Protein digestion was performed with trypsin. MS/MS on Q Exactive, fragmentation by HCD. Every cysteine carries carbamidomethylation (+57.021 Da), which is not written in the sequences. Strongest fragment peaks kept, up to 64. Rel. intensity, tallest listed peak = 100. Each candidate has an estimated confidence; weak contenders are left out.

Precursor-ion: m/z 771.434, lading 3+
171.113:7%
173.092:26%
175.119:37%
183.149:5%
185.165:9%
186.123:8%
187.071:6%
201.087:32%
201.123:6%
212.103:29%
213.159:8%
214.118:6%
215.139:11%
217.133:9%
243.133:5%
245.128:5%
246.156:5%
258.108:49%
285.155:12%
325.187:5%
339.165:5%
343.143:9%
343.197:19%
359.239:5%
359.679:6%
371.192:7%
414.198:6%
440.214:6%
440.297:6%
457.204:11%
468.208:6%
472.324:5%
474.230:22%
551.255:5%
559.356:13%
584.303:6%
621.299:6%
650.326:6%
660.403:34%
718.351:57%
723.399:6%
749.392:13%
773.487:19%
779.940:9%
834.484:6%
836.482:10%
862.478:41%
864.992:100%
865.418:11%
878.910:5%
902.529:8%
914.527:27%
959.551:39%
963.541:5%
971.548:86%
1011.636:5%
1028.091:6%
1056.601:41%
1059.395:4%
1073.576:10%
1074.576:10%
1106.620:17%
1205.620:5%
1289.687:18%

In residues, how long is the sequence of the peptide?
21 amino acid residues.

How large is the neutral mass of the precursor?
Subtract 1.00728 from the m/z and multiply the result by 3: 2311.280 Da.

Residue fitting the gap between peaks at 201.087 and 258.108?
The match is glycine (G): gap 57.021, residue mass 57.021.

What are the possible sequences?
AEGINVGLLRPITLFPFPSDR (99%)

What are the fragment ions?
* 175.119 = y1
* 474.230 = y4
* 621.299 = y5
* 718.351 = y6
* 359.679 = y6(2+)
* 865.418 = y7
* 1289.687 = y11
* 723.399 = y12(2+)
* 779.940 = y13(2+)
* 836.482 = y14(2+)
* 864.992 = y15(2+)
* 914.527 = y16(2+)
* 971.548 = y17(2+)
* 1028.091 = y18(2+)
* 1056.601 = y19(2+)
* 201.087 = b2
* 258.108 = b3
* 371.192 = b4
* 584.303 = b6
* 457.204 = y4-NH3
* 468.208 = b5-NH3
* 959.551 = b18-H2O(2+)
* 173.092 = a2
* 343.197 = a4
* 171.113 = internal-GI
* 186.123 = internal-NV-CO
* 187.071 = internal-EG
* 214.118 = internal-NV
* 215.139 = internal-IT
* 217.133 = internal-FP-CO
* 245.128 = internal-FP
* 285.155 = internal-GIN
* 414.198 = internal-EGIN
* 440.297 = internal-GLLR

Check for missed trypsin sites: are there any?
None.

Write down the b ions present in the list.
b2, b3, b4 and b6.

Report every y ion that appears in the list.
y1, y4, y5, y6, y7, y11, y12, y13, y14, y15, y16, y17, y18 and y19.

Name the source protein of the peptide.
Ketoisovalerate oxidoreductase subunit VorB (vorB, O26800, Methanothermobacter thermautotrophicus), residues 269 to 289.